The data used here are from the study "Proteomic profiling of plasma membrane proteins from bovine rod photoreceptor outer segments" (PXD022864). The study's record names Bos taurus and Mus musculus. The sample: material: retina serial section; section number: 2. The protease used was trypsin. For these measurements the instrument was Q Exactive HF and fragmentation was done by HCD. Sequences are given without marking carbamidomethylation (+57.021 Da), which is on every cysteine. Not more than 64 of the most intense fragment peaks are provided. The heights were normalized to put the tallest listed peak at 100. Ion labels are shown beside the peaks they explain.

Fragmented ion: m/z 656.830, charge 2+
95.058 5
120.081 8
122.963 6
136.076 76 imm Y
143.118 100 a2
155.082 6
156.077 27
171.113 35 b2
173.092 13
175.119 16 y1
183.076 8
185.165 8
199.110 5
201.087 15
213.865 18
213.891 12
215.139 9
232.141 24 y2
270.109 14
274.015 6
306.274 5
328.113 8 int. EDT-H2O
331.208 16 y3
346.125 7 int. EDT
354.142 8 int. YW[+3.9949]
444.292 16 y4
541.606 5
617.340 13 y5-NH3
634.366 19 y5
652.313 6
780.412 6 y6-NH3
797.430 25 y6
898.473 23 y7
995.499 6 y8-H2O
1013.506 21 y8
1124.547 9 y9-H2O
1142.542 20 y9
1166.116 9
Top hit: GIEDTYW[+3.9949]LVGR
Estimated confidence: fairly confident, 90%
Alternatives: none found
Elemental formula: C59H89N15O19
Calculated mass: 1311.6459 Da
Bonds covered: 9 of 10
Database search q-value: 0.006
From protein: Retinal guanylyl cyclase 1 (Gucy2e, P52785)
Position in protein: 1052-1062
Residues whose order the peaks leave open: G1-I2